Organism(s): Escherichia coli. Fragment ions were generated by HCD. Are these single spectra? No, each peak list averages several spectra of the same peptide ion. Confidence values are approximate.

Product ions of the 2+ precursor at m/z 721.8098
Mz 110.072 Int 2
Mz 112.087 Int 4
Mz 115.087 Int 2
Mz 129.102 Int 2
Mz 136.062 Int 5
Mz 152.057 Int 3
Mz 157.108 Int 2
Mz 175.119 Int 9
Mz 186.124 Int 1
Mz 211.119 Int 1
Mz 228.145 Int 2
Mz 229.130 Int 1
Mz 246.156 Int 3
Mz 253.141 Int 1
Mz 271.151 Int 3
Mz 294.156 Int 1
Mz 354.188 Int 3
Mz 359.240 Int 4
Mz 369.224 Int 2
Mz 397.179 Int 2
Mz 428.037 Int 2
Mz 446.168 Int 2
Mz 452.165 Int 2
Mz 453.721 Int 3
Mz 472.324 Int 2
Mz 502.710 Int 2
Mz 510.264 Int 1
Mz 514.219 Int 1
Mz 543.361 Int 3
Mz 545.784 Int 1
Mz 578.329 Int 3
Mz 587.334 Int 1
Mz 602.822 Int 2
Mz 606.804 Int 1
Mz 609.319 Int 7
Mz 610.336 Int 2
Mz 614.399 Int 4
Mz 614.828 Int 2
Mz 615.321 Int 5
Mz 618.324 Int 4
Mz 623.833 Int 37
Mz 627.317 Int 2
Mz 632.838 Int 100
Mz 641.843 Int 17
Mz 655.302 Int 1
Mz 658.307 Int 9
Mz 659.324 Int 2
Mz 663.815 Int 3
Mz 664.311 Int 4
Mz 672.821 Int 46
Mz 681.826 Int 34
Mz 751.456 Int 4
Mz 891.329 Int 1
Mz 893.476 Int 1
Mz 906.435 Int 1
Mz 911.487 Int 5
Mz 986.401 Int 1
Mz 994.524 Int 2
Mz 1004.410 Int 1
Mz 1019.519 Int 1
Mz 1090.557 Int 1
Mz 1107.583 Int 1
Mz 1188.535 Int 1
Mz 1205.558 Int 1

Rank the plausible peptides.
GGRT[Phospho]C[Carbamidomethyl]H[Phospho]AAIIAR
Estimated probability: 99%

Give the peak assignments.
175.119 (y1); 246.156 (y2); 359.240 (y3); 472.324 (y4); 543.361 (y5); 614.399 (y6); 271.151 (b3); 452.165 (b4); 157.108 (y1-H2O); 228.145 (y2-H2O); 229.130 (y2-NH3); 253.141 (b3-H2O); 354.188 (b4-H3PO4); 514.219 (b5-H3PO4); 986.401 (b9-H3PO4); 672.821 (precursor-H3PO4++); 110.072 (H immonium); 112.087 (R-NH3 immonium)

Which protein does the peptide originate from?
Phosphoenolpyruvate synthase (ppsA, P23538), residues 416 to 427.

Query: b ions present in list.
b3 and b4.

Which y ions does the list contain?
y1, y2, y3, y4, y5 and y6.